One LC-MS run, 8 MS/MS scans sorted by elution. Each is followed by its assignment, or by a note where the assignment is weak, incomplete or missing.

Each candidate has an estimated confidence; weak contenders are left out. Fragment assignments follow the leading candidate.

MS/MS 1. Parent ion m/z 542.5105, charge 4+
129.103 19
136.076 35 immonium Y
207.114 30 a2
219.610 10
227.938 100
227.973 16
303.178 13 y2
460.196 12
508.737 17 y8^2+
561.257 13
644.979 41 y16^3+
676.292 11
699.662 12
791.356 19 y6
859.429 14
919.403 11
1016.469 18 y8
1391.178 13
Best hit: AYSESEKDIKPQTEEEQR
Reliability: highly likely, 90%
Next best: none
Elemental formula: C90H143N25O37; Backbone bonds with an ion: 4 of 17; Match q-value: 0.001; Precursor neutral mass: 2166.013 Da

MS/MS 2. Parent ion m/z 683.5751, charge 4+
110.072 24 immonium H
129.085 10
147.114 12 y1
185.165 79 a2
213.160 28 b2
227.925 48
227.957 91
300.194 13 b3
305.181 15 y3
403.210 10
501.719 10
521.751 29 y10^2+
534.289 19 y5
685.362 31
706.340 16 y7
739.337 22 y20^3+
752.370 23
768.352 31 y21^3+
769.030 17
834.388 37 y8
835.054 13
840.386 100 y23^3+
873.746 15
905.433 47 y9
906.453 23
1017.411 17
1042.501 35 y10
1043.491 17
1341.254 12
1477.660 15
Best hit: IVSESPQRDGC[Carbamidomethyl]PYTVHAQGDTQGTK
Reliability: highly likely, 90%
Next best: none
Elemental formula: C113H179N35O42S; Backbone bonds with an ion: 11 of 24; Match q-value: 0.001; Precursor neutral mass: 2730.271 Da

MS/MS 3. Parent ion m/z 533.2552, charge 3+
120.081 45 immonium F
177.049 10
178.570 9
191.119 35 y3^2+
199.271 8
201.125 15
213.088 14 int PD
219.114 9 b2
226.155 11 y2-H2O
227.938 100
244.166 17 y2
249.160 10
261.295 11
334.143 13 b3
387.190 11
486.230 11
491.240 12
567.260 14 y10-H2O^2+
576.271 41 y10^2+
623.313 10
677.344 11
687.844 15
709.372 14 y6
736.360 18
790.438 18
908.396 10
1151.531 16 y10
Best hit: AFDLPDTEAQEHPK
Reliability: highly likely, 90%
Next best: none
Elemental formula: C70H104N18O25; Backbone bonds with an ion: 6 of 13; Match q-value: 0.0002; Organism: Heterocephalus glaber; Precursor neutral mass: 1596.744 Da

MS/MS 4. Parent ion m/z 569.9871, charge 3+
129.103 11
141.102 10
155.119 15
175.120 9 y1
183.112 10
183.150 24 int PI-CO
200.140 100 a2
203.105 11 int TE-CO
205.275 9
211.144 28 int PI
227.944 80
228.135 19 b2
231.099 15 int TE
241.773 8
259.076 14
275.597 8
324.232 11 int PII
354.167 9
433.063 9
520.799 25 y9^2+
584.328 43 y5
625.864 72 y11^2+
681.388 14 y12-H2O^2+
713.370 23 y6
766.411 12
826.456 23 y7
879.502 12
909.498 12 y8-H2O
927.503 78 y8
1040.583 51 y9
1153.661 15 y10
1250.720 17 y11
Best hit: NITEPIITLEGHSKR
Reliability: almost certain, 99%
Next best: none
Elemental formula: C74H126N22O24; Backbone bonds with an ion: 9 of 14; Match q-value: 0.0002; Organism: Heterocephalus glaber; Precursor neutral mass: 1706.939 Da

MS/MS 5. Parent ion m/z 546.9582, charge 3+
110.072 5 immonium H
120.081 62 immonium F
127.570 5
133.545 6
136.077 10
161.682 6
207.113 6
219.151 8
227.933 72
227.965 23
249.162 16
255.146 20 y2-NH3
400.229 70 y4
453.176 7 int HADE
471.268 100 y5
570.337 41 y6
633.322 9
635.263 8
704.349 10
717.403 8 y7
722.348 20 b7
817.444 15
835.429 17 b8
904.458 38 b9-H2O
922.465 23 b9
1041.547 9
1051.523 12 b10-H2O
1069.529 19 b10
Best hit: GLVHADELSFVAGAPR
Reliability: highly likely, 90%
Next best: none
Elemental formula: C73H115N21O22; Backbone bonds with an ion: 6 of 15; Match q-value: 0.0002; Precursor neutral mass: 1637.853 Da

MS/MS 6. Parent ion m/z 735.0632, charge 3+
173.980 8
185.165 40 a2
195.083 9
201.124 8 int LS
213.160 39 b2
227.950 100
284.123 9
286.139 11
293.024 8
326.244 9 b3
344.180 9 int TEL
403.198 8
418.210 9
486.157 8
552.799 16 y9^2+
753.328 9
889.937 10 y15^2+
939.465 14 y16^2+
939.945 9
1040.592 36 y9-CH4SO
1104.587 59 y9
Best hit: VLIVSEDTELPYM[Oxidation]RPPLSK
Reliability: about even, 60%
Next best: another sequence or form (about even, 40%)
Precursor neutral mass: 2202.168 Da

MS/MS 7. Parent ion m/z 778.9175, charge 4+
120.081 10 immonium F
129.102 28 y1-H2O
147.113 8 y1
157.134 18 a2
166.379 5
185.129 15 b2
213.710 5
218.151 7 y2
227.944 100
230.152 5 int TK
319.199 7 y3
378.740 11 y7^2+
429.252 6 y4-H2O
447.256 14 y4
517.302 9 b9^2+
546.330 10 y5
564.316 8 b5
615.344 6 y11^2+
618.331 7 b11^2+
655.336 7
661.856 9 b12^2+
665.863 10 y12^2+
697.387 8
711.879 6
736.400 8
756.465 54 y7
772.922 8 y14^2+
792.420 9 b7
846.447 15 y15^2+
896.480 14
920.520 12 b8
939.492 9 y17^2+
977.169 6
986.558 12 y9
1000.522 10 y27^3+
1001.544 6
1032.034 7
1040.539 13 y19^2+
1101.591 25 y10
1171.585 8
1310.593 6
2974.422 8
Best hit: IAIEHLDKISDSVFVDTKDTEPLVQTAK
Reliability: almost certain, 99%
Next best: none
Elemental formula: C138H226N34O47; Backbone bonds with an ion: 20 of 27; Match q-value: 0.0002; Precursor neutral mass: 3111.641 Da

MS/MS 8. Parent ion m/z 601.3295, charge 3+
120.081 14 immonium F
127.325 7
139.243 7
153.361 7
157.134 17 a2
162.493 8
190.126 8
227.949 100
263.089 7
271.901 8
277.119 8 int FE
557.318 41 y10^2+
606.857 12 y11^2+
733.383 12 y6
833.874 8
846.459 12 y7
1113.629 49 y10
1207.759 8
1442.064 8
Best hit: ALFEEVPGLLTEAEKR
Reliability: highly likely, 90%
Next best: none
Elemental formula: C81H132N20O26; Backbone bonds with an ion: 4 of 15; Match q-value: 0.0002; Organism: Heterocephalus glaber; Precursor neutral mass: 1800.967 Da

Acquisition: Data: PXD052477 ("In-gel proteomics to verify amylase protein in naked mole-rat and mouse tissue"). Species listed for the study: Mus musculus and Heterocephalus glaber. Tissue homogenized in RIPA, SDS-PAGE, gel bands (22-65 kDa) excised, reduced, alkylated, trypsin digested, StageTip cleanup; nanoLC C18 on Orbitrap Exploris 480 with FAIMS (-40/-60 V), DDA top 12. The protease here was trypsin. Precursors were fragmented using HCD; instrument: Orbitrap Exploris 480.